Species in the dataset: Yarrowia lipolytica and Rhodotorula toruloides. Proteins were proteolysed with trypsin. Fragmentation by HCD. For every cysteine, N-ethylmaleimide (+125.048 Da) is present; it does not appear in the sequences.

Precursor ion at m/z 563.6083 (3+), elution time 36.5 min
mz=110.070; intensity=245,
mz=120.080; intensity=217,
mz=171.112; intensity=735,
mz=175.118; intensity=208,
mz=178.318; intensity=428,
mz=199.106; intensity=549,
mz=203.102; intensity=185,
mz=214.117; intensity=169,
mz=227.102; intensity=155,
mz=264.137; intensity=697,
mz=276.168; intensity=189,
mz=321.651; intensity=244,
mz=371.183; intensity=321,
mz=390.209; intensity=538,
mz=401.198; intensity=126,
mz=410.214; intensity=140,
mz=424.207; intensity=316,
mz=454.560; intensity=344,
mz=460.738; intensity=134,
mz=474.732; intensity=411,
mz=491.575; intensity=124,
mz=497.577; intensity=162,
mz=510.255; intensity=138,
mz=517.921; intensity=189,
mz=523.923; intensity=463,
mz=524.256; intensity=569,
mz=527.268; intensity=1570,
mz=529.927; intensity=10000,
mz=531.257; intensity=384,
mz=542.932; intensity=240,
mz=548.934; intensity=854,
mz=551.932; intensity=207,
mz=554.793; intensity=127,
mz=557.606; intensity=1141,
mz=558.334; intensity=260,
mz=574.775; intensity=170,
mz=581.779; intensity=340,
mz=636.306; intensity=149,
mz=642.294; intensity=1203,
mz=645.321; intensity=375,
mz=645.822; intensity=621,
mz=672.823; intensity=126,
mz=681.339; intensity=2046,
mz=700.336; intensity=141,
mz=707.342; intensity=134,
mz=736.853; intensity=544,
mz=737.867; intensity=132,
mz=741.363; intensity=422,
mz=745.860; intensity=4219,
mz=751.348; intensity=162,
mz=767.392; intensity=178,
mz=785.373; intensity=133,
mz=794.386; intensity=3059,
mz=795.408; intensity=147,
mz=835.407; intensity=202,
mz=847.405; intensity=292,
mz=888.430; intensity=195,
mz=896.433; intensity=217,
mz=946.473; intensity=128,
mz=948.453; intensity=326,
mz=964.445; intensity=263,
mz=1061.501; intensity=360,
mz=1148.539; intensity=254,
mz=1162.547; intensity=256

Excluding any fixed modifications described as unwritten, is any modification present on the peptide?
The answer is no.

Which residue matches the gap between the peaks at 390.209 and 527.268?
The match is histidine (H): gap 137.059, residue mass 137.059.

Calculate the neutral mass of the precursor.
It is 1687.803 Da, since (m/z − 1.00728) × 3 gives that value.

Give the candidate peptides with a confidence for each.
TPEGRPYFVDHNTR - 0.99

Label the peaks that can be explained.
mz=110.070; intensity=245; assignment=immonium H,
mz=120.080; intensity=217; assignment=immonium F,
mz=171.112; intensity=735; assignment=a2,
mz=175.118; intensity=208; assignment=y1,
mz=178.318; intensity=428; assignment=none,
mz=199.106; intensity=549; assignment=b2,
mz=203.102; intensity=185; assignment=none,
mz=214.117; intensity=169; assignment=none,
mz=227.102; intensity=155; assignment=int(PE),
mz=264.137; intensity=697; assignment=y4++,
mz=276.168; intensity=189; assignment=y2,
mz=321.651; intensity=244; assignment=y5++,
mz=371.183; intensity=321; assignment=y6++,
mz=390.209; intensity=538; assignment=y3,
mz=401.198; intensity=126; assignment=b7++,
mz=410.214; intensity=140; assignment=none,
mz=424.207; intensity=316; assignment=none,
mz=454.560; intensity=344; assignment=y11+++,
mz=460.738; intensity=134; assignment=none,
mz=474.732; intensity=411; assignment=b8++,
mz=491.575; intensity=124; assignment=none,
mz=497.577; intensity=162; assignment=y12+++,
mz=510.255; intensity=138; assignment=none,
mz=517.921; intensity=189; assignment=none,
mz=523.923; intensity=463; assignment=none,
mz=524.256; intensity=569; assignment=none,
mz=527.268; intensity=1570; assignment=y4,
mz=529.927; intensity=10000; assignment=y13+++,
mz=531.257; intensity=384; assignment=none,
mz=542.932; intensity=240; assignment=none,
mz=548.934; intensity=854; assignment=none,
mz=551.932; intensity=207; assignment=none,
mz=554.793; intensity=127; assignment=none,
mz=557.606; intensity=1141; assignment=precursor-H2O+++,
mz=558.334; intensity=260; assignment=none,
mz=574.775; intensity=170; assignment=y9++,
mz=581.779; intensity=340; assignment=b10++,
mz=636.306; intensity=149; assignment=none,
mz=642.294; intensity=1203; assignment=y5,
mz=645.321; intensity=375; assignment=none,
mz=645.822; intensity=621; assignment=none,
mz=672.823; intensity=126; assignment=y11-NH3++,
mz=681.339; intensity=2046; assignment=y11++,
mz=700.336; intensity=141; assignment=int(PEGRPY),
mz=707.342; intensity=134; assignment=none,
mz=736.853; intensity=544; assignment=y12-H2O++,
mz=737.867; intensity=132; assignment=none,
mz=741.363; intensity=422; assignment=y6,
mz=745.860; intensity=4219; assignment=y12++,
mz=751.348; intensity=162; assignment=none,
mz=767.392; intensity=178; assignment=none,
mz=785.373; intensity=133; assignment=y13-H2O++,
mz=794.386; intensity=3059; assignment=y13++,
mz=795.408; intensity=147; assignment=none,
mz=835.407; intensity=202; assignment=none,
mz=847.405; intensity=292; assignment=none,
mz=888.430; intensity=195; assignment=y7,
mz=896.433; intensity=217; assignment=none,
mz=946.473; intensity=128; assignment=none,
mz=948.453; intensity=326; assignment=b8,
mz=964.445; intensity=263; assignment=none,
mz=1061.501; intensity=360; assignment=none,
mz=1148.539; intensity=254; assignment=y9,
mz=1162.547; intensity=256; assignment=b10